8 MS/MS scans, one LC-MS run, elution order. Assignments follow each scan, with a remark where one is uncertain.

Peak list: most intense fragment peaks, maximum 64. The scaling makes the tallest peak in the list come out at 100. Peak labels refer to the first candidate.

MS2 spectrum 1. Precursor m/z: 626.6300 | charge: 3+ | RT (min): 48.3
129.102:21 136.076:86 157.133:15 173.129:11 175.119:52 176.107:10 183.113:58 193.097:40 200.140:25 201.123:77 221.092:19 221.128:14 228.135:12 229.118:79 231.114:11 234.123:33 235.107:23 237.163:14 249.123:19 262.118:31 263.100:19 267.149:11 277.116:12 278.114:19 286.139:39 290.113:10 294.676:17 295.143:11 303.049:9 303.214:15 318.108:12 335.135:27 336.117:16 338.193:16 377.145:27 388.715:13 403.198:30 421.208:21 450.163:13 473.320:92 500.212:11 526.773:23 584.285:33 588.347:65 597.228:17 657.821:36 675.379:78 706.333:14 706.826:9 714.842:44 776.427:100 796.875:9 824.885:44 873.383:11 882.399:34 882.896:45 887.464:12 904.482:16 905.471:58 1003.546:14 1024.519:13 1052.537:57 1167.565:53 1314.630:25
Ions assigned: y1 +R 175.119, y2 +K 303.214, y4 +GI 473.320, y4++ 237.163, y5 +N[+0.9840] 588.347, y5++ 294.676, y6 +S 675.379, y6++ 338.193, y7 +T 776.427, y7++ 388.715, y8 +E 905.471, y9 +F 1052.537, y9++ 526.773, y10 +D 1167.565, y10++ 584.285, y11 +F 1314.630, y11++ 657.821, y12++ +N 714.842, y14++ +GY 824.885, y15++ +D 882.399, b2 +LD 229.118, b3 +G 286.139, y3-NH3++ 200.140, y8-H2O 887.464, y12-NH3++ 706.333, a2 201.123, int(GY-CO) 193.097, int(GY) 221.092, int(NF-CO) 234.123, int(FE-CO) 249.123, int(NF) 262.118, int(FE) 277.116, int(YN) 278.114, int(GYN) 335.135, int(DGY) 336.117, int(NFD) 377.145, int(DGYN) 450.163, immonium Y 136.076, y15++ iso1 882.896
Best match: LDGYNFDFETSN[+0.9840]GIKR selected as M+1 (55%); else anything else (45%)

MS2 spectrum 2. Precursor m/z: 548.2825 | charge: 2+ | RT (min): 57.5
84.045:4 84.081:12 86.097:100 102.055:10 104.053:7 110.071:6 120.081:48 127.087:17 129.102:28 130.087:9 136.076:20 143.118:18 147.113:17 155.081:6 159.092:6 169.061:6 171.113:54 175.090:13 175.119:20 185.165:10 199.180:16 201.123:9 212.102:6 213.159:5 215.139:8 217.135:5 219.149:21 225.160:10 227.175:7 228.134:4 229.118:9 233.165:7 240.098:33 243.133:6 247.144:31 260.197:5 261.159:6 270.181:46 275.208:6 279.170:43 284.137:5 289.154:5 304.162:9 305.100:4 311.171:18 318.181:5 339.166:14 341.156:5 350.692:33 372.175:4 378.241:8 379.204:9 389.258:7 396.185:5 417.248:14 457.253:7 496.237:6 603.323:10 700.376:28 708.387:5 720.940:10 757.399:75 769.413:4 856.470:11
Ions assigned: y1 +R 175.119, y2 +E 304.162, y3 +I 417.248, y4 +W 603.323, y5 +P 700.376, y5++ 350.692, y6 +G 757.399, y6++ 379.204, y7 +V 856.470, b2 +AN[-17.0265] 169.061, b3 +A 240.098, b4 +V 339.166, b5 +G 396.185, a3 212.102, a4 311.171, int(AVG) 228.134, immonium E-H2O 84.045, immonium L/I 86.097, immonium E 102.055, immonium W 159.092
Best match: AN[-17.0265]AVGPWIER (70%); else anything else (30%)

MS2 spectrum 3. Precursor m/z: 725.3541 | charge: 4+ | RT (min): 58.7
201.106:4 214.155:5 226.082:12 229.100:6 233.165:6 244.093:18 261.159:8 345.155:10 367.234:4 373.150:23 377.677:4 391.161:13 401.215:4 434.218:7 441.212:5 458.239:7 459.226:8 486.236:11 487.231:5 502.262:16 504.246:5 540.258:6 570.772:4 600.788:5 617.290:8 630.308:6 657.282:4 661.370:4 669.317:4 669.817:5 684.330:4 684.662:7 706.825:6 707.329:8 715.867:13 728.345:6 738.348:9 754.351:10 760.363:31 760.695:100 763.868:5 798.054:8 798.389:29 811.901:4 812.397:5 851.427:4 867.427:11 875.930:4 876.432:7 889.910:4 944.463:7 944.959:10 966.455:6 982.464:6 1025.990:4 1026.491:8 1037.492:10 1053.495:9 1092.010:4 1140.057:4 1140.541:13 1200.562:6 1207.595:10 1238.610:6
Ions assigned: y3 +PER 401.215, y4 +T 502.262, y5 +D 617.290, y6 +H 754.351, y6++ 377.677, y7 +L 867.427, y7++ 434.218, y8 +D 982.464, y9 +A 1053.495, y10 +F 1200.562, y10++ 600.788, y11++ +H 669.317, y14++ +VSV 811.901, y15++ +Q 875.930, y16++ +H 944.463, y17++ +Y 1025.990, y17+++ 684.330, y20+++ +LPM 798.054, b2 +EN 244.093, b3 +F 391.161, b4 +L 504.246, b19++ 1140.057, b2-H2O 226.082, b3-H2O 373.150, b4-H2O 486.236, int(PMYHQ) 657.282, y11++ iso1 669.817, y17+++ iso1 684.662, y20+++ iso1 798.389, y14++ iso1 812.397, y15++ iso1 876.432, y16++ iso1 944.959, y17++ iso1 1026.491
Best match: ENFLLPMYHQVSVHFADLHDTPER selected as M+3 (98%)
Calculated monoisotopic mass: 2894.3810 Da; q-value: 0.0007; Protein match: Acetyl-CoA carboxylase (PSYICH_LOCUS350, A0A9P0CJ11); Order taken from the database: E1-N2, L5-M7, V11-V13, P22-R24

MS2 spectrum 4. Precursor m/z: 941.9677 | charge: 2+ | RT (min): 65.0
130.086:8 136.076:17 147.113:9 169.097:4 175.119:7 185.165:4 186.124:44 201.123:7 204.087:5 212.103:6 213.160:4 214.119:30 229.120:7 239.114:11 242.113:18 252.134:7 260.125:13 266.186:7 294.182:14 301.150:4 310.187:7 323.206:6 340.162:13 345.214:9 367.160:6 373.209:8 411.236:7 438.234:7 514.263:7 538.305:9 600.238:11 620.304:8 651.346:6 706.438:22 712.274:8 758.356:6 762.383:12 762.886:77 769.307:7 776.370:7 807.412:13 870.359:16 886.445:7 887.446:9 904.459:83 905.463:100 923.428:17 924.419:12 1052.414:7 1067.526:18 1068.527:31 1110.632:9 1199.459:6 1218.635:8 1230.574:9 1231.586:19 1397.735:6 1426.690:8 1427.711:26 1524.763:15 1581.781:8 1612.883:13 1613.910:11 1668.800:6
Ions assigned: y1 +K 147.113, y4 +MFL 538.305, y7 +PGD 807.412, y8 +P 904.459, y9 +Y 1067.526, y10 +Y 1230.574, y13++ +PPV 762.383, b2 +NV 214.119, b3 +S 301.150, b7 651.346, y1-NH3 130.086, y8-H2O 886.445, b4-H2O 340.162, a2 186.124, int(SGP) 242.113, int(GPP) 252.134, int(PPV) 294.182, int(PPGD) 367.160, int(PPVYY) 620.304, immonium Y 136.076, y13++ iso1 762.886, y8-H2O iso1 887.446, y8 iso1 905.463, y9 iso1 1068.527, y10 iso1 1231.586
Best match: NVSGPPVYYPPGDMFLK selected as M+2 (98%)
Calculated monoisotopic mass: 1879.9179 Da; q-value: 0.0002; Protein match: Uncharacterized protein (PSYICH_LOCUS12632, A0A9P0D0I9); Order taken from the database: N1-V2, P5-V7, P11-D13, M14-L16

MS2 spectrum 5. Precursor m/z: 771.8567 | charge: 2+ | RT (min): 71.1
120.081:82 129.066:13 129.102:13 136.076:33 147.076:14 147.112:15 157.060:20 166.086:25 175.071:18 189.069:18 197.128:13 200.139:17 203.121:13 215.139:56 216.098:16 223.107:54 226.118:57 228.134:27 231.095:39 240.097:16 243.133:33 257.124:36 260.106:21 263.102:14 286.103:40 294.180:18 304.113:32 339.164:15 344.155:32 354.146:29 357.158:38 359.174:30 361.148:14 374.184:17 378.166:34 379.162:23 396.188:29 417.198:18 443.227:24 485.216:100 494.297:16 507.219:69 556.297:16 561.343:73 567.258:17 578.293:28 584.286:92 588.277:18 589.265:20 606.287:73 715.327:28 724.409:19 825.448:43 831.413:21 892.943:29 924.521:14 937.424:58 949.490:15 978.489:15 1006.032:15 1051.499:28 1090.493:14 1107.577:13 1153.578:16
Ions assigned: y1 +F 166.086, y2 +G 223.107, y3 +M 354.146, y8 937.424, b3 +YSQ 379.162, b4 +Q 507.219, b5 +V 606.287, b9 1090.493, b3-H2O 361.148, b5-H2O 588.277, b5-NH3 589.265, a5 578.293, int(SQQ) 344.155, int(PQM) 357.158, int(MQV) 359.174, int(SQQV) 443.227, int(PQMQ) 485.216, int(PQMQV) 584.286, int(PQMQVM) 715.327, immonium F 120.081, immonium Y 136.076
Best match: YSQQVPQMQVMGF (99%)
Calculated monoisotopic mass: 1541.7007 Da; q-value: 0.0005; Protein match: Uncharacterized protein (PSYICH_LOCUS1754, A0A9P0CJC7); Specificity: one end was not made by the enzyme; Order taken from the database: Y1-Q3, P6-Q9

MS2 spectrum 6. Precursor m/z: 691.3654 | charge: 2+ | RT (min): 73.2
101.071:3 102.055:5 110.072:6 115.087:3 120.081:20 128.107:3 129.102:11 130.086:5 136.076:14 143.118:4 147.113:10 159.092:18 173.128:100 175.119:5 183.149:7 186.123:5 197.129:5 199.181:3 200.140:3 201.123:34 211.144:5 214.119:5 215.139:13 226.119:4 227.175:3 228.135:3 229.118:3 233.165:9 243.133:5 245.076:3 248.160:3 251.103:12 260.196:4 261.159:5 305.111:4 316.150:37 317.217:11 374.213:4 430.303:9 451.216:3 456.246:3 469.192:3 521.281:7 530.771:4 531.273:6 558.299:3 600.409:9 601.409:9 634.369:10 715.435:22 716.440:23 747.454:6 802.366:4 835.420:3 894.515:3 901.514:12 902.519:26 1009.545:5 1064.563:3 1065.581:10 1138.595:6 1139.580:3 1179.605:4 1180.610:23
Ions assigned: y1 +R 175.119, y3 +AQ 374.213, y4 +F 521.281, y5 +L 634.369, y6 +I 747.454, y7 +F 894.515, y8 +D 1009.545, y9 +E 1138.595, b2 +EI 243.133, b4-H2O 469.192, a1 102.055, a2 215.139, immonium Q 101.071, immonium F 120.081
Best match: EIEDFILFAQR selected as M+1 (90%)
Calculated monoisotopic mass: 1379.7085 Da; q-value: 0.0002; Protein match: Sortilin-related receptor (PSYICH_LOCUS3696, A0A9P0CM53); Order taken from the database: E1-I2, A9-Q10

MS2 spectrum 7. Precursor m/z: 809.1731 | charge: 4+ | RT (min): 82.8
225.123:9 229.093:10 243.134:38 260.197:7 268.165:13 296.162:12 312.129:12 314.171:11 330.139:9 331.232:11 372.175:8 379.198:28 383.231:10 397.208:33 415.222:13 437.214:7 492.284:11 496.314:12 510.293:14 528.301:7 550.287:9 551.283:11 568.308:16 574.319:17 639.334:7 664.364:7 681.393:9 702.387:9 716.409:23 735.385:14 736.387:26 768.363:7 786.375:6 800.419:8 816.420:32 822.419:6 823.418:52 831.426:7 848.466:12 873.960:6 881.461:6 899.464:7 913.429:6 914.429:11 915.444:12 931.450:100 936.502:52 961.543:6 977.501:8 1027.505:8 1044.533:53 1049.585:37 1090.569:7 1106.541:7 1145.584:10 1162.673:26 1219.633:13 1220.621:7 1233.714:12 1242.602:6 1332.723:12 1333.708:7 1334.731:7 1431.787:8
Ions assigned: y2 +LK 260.197, y3 +A 331.232, y5 +NE 574.319, y6 +Q 702.387, y7 +N 816.420, y8 +D 931.450, y9 +L 1044.533, y10 +T 1145.584, y14++ 800.419, b2 +EL 243.134, b3 +A 314.171, b4 +T 415.222, b5 +L 528.301, b7 +EE 786.375, b8 +L 899.464, b15++ 873.960, y8-H2O 913.429, y8-NH3 914.429, y9-NH3 1027.505, y11-NH3 1242.602, b2-H2O 225.123, b3-H2O 296.162, b4-H2O 397.208, b5-H2O 510.293, b6-H2O 639.334, b7-H2O 768.363, b8-H2O 881.461, int(NN) 229.093, int(NNT-H2O) 312.129, int(NNT) 330.139, int(LEE) 372.175
Best match: ELATLEELLQNHLELINNTLDNQNEALK selected as M+1 (95%)
Calculated monoisotopic mass: 3231.6623 Da; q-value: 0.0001; Protein match: KASH domain-containing protein (PSYICH_LOCUS12718, A0A9P0D983); Order taken from the database: E1-L2, L9-E14, I16-N18, N24-E25, L27-K28

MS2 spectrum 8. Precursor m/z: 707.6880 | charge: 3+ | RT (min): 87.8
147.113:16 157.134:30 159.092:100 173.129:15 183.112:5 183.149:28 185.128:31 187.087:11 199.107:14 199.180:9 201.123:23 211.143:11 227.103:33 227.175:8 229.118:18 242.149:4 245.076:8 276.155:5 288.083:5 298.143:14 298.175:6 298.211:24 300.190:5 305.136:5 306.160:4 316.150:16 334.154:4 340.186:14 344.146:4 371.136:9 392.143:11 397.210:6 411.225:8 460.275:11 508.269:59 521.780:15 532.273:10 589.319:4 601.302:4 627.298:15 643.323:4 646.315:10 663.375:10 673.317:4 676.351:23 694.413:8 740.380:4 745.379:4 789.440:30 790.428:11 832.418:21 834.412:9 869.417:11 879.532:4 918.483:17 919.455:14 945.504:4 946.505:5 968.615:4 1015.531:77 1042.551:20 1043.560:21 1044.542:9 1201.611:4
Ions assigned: y1 +K 147.113, y2 +E 276.155, y4 +AI 460.275, y5 +E 589.319, y6 +S 676.351, y7 +I 789.440, y8 +E 918.483, y9 +P 1015.531, y9++ 508.269, y10 +W 1201.611, y10++ 601.302, b2 +LD 229.118, b3 +S 316.150, b6 +IVD 643.323, b3-H2O 298.143, b4-H2O 411.225, a2 201.123, int(AI-CO) 157.134, int(AI) 185.128, int(PE-CO) 199.107, int(PE) 227.103, int(DE) 245.076, int(SIV) 300.190, int(FW-CO) 306.160, int(FW) 334.154, int(PEI) 340.186, int(VDE) 344.146, int(DEF) 392.143, int(PEISEA) 627.298, immonium W 159.092
Best match: LDSIVDEFWPEISEAIEK selected as M+1 (99%)
Calculated monoisotopic mass: 2119.0361 Da; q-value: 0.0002; Protein match: 26S proteasome non-ATPase regulatory subunit 1 (PSYICH_LOCUS12569, A0A9P0D726); Order taken from the database: L1-D2, I4-D6, E7-F8, A15-I16

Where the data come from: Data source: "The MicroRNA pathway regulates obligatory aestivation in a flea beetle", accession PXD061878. The specimen is from Psylliodes chrysocephalus. Sample details: material: whole body, adult females (pool of 4). Proteins were digested with trypsin. Tandem mass spectra were obtained on Q Exactive by means of HCD fragmentation.